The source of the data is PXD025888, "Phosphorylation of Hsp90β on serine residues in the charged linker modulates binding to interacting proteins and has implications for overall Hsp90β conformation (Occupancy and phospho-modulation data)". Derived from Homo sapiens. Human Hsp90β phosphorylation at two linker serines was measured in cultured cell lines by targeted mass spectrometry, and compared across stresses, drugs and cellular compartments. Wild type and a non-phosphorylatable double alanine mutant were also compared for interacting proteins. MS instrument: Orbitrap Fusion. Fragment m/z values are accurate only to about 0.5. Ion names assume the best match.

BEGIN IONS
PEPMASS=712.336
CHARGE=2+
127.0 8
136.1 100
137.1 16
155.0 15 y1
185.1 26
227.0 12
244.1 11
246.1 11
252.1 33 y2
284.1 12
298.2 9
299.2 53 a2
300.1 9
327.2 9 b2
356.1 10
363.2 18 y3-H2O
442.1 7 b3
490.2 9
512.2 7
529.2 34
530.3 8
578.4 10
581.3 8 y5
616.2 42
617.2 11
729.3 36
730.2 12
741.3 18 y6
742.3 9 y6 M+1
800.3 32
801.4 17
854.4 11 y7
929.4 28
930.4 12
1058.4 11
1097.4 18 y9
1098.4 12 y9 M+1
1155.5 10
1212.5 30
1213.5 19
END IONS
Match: YYDQIC[Carbamidomethyl]SIEPK[Label:13C(6)15N(2)] (confidence 99%)
Mods: carbamidomethylation on C6 and a heavy SILAC label on K11
Formula: C57[13C]6H94N12[15N]2O21S
Cleavages seen: 7 of 10
Protein match: Programmed cell death 6-interacting protein (PDCD6IP, Q8WUM4)
Protein positions: 71-81